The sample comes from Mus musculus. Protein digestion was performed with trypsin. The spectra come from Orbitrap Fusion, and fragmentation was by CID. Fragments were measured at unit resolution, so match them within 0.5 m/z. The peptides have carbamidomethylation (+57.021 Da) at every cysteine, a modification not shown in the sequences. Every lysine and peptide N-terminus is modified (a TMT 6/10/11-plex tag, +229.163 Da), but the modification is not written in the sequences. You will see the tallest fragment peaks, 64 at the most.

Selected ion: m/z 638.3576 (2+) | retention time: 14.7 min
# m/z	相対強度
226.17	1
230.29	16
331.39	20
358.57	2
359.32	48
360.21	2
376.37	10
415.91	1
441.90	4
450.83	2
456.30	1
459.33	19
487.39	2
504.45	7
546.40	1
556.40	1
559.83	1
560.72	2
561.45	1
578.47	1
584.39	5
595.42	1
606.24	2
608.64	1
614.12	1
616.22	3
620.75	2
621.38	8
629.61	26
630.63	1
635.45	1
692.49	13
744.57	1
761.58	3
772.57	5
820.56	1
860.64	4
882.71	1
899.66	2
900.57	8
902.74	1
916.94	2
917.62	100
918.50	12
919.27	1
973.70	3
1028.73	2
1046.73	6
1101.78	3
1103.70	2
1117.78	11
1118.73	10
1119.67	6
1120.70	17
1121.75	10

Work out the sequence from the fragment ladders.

The neutral mass calculated from the precursor m/z 638.3576 and charge 2+ is 1274.701 Da.

y ladder (C-terminus first), start = water + proton (19.018):
y1 376.37: +357.35 = K(+229.16)
y2 504.45: +128.08 = Q
y3 635.45: +131.00 = M
y4 692.49: +57.04 = G
y6 917.62: +225.13 = possibly P + Q (order not shown)
Gap between the last y ion and the whole peptide (MH+): 358.09 = E with the terminal +229.16

The b-ion series, read from the N-terminus, with a start of 1.007 (one proton):
b1 359.32: +358.31 = E with the terminal +229.16
b3 584.39: +225.07 = possibly P + Q (order not shown)
b5 772.57: +188.18 = possibly G + M, or S + T (order not shown)
Spacing between the final b ion and MH+ minus water: 485.13 = possibly K(+229.16) + Q (order not shown)

Putting the steps together: E[gap 225.07]GMQK. This is not a full sequence.

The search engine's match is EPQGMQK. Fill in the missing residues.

PQ accounts for the 225.07 gap (calc. 225.111).
Peptide mass: 1274.706 Da (calculated).

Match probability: 0.99
Explained peaks:
331.39: a1
359.32: b1
360.21: b1 13C
376.37: y1
459.33: y6(2+)
487.39: y2-17
504.45: y2
584.39: b3
629.61: p-18(2+)
635.45: y3
692.49: y4
772.57: b5
917.62: y6
918.50: y6 13C